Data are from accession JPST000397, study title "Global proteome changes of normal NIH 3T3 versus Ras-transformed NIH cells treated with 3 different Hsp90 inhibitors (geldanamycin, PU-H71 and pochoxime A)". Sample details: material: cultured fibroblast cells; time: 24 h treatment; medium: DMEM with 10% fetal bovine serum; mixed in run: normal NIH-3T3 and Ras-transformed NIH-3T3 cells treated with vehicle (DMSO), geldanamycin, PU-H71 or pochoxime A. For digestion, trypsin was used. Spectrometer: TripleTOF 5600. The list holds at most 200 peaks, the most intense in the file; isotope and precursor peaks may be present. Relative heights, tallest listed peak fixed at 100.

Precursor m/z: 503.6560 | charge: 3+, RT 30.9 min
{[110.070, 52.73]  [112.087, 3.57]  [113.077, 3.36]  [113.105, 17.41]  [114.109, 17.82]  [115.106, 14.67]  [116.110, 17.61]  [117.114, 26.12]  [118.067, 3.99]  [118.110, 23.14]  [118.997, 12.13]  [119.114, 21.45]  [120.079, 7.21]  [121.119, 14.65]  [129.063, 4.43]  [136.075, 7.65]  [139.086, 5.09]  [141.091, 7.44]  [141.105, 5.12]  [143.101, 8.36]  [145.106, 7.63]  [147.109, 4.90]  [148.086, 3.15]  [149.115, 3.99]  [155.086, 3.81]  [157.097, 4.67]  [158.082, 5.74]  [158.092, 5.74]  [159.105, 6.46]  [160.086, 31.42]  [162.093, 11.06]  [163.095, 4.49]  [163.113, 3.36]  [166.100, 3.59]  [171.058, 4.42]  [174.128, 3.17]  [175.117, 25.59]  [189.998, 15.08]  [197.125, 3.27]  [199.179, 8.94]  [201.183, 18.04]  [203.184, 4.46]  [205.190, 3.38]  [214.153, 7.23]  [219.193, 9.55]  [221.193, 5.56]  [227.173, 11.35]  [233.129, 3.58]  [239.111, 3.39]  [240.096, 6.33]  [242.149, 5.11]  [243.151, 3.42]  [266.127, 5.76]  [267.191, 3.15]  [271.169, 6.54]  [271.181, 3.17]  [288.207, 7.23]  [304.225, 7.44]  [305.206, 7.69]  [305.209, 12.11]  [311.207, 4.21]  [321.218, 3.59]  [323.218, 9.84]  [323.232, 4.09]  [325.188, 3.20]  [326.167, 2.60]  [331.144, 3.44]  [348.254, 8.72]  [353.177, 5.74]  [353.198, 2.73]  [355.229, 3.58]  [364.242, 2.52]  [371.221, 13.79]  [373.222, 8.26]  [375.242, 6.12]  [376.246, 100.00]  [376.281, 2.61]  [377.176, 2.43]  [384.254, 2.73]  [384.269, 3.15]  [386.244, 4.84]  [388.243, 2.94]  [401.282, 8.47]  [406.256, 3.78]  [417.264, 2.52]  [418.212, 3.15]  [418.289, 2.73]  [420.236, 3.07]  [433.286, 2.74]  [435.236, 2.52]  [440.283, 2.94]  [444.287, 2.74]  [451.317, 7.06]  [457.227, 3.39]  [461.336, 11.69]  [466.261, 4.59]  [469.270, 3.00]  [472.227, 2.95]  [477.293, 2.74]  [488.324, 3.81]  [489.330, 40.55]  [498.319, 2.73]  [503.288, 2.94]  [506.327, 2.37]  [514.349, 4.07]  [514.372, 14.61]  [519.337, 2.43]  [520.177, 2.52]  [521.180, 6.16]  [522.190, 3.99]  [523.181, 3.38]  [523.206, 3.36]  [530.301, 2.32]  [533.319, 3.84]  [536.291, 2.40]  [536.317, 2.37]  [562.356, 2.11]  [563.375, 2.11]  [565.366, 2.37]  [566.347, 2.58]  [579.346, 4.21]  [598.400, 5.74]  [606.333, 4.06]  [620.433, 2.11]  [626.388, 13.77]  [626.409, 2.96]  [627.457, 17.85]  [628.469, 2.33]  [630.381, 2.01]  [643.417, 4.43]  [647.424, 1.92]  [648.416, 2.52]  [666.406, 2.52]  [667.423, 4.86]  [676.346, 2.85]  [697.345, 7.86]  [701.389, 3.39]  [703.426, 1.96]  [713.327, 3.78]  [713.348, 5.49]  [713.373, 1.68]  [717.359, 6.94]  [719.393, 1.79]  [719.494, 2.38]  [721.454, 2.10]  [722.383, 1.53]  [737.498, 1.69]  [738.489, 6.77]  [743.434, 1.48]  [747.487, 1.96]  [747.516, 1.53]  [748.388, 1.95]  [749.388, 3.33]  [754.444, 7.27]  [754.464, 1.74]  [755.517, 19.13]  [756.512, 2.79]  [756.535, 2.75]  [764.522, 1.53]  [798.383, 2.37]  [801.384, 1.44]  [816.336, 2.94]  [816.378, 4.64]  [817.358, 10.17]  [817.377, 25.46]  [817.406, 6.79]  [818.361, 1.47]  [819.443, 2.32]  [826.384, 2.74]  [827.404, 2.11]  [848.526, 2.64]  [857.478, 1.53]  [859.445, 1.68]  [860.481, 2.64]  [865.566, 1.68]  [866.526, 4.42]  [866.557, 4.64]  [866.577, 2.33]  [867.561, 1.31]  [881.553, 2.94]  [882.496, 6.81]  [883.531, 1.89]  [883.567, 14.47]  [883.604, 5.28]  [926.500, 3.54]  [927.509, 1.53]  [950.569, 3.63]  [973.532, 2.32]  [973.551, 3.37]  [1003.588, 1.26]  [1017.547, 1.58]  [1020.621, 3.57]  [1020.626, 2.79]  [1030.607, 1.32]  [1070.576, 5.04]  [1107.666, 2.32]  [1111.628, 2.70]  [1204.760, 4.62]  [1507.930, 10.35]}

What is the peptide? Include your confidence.
[iTRAQ8plex]-AIHQQILLLR (99%)

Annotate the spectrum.
b1+ (376.246) | immonium H (110.070) | b2+ (489.330) | reporter ion (117.114) | y1+ (175.117) | reporter ion (118.110) | reporter ion (119.114) | y6+ (755.517) | y5+ (627.457) | reporter ion (114.109) | reporter ion (116.110) | reporter ion (113.105) | reporter ion (115.106) | reporter ion (121.119) | y4+ (514.372) | y7+ (883.567) | b3+ (626.388) | cleaved tag (305.209) | a2+ (461.336) | IL internal (227.173) | IL-CO internal (199.179) | a1+ (348.254) | y3+ (401.282) | b4+ (754.444) | QI-CO internal (214.153) | y2+ (288.207) | b5+ (882.496) | y6-NH3+ (738.489) | y2-NH3+ (271.169) | y1-NH3+ (158.092) | a3+ (598.400) | QI internal (242.149) | y7-NH3+ (866.526) | QIL internal (355.229) | immonium R-NH3 (112.087) | y8+ (1020.621) | y3-NH3+ (384.254) | y8-NH3+ (1003.588)